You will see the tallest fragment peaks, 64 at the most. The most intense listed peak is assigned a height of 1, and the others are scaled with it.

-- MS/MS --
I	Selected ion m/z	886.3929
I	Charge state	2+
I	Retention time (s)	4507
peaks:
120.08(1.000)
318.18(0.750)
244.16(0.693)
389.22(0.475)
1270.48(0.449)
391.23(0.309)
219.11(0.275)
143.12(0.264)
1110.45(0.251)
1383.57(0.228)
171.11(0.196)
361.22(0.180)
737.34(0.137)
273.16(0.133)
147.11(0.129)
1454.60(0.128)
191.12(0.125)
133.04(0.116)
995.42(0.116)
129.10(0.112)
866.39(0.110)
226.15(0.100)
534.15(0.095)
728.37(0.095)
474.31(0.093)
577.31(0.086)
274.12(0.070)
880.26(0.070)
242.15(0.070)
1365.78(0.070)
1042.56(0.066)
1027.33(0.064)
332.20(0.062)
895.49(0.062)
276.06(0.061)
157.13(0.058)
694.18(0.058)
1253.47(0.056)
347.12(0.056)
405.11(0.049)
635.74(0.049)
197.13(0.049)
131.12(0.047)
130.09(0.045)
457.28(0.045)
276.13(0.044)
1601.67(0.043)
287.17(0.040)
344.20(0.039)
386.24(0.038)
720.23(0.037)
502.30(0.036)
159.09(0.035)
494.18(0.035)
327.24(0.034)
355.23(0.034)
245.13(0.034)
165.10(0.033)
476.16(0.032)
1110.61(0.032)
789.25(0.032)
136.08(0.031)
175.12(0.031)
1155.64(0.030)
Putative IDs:
  GIFALC(cam)DEEC(cam)WFPK [0.99]
Modifications: carbamidomethylation on C6 and carbamidomethylation on C10; Molecular formula: C81H114N18O23S2; Monoisotopic mass: 1770.7746 Da; Explained intensity: 84%; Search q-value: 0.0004; Protein: Myosin-10-like (LOC116307794, A0A6P8J216); Protein positions: 524-537
Peak identities:
- F immonium, 120.08
- y1-H2O, 129.10
- y1-NH3, 130.09
- C(cam) immonium, 133.04
- a2, 143.12
- y1, 147.11
- W immonium, 159.09
- b2, 171.11
- int FA-CO, 191.12
- int FA, 219.11
- y2-H2O, 226.15
- y2, 244.16
- int FP, 245.13
- int LC(cam), 274.12
- int C(cam)D, 276.06
- b3, 318.18
- int IFA, 332.20
- int C(cam)W, 347.12
- a4, 361.22
- b4, 389.22
- y3, 391.23
- int C(cam)DE, 405.11
- a5, 474.31
- int EC(cam)W, 476.16
- int C(cam)WF, 494.18
- b5, 502.30
- int C(cam)DEE, 534.15
- y4, 577.31
- y9++, 635.74
- y5, 737.34
- y6, 866.39
- y7, 995.42
- y8, 1110.45
- y9-NH3, 1253.47
- y9, 1270.48
- y10, 1383.57
- y11, 1454.60
- y12, 1601.67

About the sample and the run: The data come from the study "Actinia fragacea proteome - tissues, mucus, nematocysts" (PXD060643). The sample was taken from Actinia fragacea. Sample conditions: material: nematocysts; extract: SDT buffer protein extract, trypsin digest. The peptides come from proteins digested with trypsin. Run on Q Exactive HF.